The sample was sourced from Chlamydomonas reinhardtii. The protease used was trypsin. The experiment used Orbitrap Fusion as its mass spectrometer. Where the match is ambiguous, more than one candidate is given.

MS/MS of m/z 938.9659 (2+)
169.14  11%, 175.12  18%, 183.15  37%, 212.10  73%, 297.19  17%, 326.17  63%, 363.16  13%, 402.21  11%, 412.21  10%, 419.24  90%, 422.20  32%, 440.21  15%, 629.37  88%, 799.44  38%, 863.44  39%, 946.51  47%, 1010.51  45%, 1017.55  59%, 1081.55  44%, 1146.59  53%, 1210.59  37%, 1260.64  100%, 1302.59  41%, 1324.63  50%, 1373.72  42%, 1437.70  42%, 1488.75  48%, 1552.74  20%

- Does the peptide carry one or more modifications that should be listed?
  The answer is yes: oxidation on M12.

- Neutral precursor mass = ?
  Taking the proton mass 1.00728 off the m/z and then multiplying by 2 gives 1875.917 Da.

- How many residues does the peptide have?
  Residues: 17.

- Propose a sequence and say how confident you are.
  GGPLDLNEAFSM[Oxidation]PLPFR (confident, 99%)

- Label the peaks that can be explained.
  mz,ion
1260.64,y11-CH4SO
419.24,y3
629.37,y5
212.10,b3
326.17,int(PLD)
1017.55,y9-CH4SO
1146.59,y10-CH4SO
1324.63,y11
1488.75,y13-CH4SO
946.51,y8-CH4SO
1010.51,y8
1081.55,y9
1373.72,y12-CH4SO
1437.70,y12
863.44,y7
799.44,y7-CH4SO
1210.59,y10
422.20,b5-H2O
1552.74,y13
175.12,y1
440.21,b5
402.21,y3-NH3
412.21,a5

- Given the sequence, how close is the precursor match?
  The expected m/z is 938.9667, making the error -0.9 ppm.

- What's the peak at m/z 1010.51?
  m/z 1010.51 is assigned as y8, that is, the last 8 residues (FSMPLPFR), charge 1+.

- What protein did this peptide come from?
  Cytochrome P450 (CHLRE_01g007950v5, A0A2K3E587), residues 131 to 147.

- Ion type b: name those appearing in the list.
  b3 and b5.